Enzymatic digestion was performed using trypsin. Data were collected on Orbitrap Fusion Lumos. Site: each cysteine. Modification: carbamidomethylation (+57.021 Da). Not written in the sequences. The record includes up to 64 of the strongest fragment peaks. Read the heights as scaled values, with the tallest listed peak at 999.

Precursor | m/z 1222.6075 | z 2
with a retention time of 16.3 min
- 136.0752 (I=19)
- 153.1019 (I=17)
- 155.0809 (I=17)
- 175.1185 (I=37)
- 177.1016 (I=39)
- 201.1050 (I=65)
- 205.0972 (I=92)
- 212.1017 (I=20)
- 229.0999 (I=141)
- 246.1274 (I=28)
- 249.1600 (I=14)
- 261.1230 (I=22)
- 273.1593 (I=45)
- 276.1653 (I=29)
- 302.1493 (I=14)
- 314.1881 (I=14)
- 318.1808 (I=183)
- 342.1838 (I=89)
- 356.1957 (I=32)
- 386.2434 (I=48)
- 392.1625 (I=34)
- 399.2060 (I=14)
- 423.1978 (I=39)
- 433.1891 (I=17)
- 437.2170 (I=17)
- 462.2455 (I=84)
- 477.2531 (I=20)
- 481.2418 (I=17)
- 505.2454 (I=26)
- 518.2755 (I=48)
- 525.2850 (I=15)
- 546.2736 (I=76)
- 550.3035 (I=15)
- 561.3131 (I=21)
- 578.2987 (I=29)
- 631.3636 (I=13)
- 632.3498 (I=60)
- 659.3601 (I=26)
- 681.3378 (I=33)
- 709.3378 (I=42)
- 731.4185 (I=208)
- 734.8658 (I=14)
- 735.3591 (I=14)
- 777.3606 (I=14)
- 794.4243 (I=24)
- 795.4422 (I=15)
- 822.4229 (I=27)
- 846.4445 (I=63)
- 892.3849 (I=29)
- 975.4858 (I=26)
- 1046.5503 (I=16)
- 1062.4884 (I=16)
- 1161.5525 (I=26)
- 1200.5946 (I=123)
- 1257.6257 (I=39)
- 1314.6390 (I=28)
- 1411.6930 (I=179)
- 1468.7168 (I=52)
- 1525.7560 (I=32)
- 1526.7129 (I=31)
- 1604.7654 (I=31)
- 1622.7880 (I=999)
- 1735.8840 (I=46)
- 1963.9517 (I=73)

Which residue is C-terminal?
R = arginine.

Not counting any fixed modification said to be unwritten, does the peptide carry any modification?
Modifications to report: none.

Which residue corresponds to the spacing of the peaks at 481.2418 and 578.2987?
The match is proline (P): gap 97.0569, residue mass 97.0528.

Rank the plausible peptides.
GFIYPMLPGGPGGPGAEDVAVWTR
Assignment confidence: 0.99

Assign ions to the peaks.
ion	m/z
y17	1622.7880
y6	731.4185
b3	318.1808
y14	1411.6930
internal PM	229.0999
y11	1200.5946
b2	205.0972
internal PML	342.1838
y3	462.2455
y20	1963.9517
internal PM-CO	201.1050
y7	846.4445
y5	632.3498
y15	1468.7168
y18	1735.8840
b6	709.3378
internal PGGPGG	423.1978
y12	1257.6257
a2	177.1016
y1	175.1185
internal YPM	392.1625
a6	681.3378
y17-H2O	1604.7654
b5	578.2987
y2	276.1653
y13	1314.6390
b7	822.4229
y8	975.4858
internal IYPM	505.2454
a7	794.4243
internal YP	261.1230
y4	561.3131
internal PGG	212.1017
imm. Y	136.0752
b4	481.2418
internal PGGPGA	437.2170
internal PG	155.0809
a5	550.3035
internal MLPG	399.2060
y15++	734.8658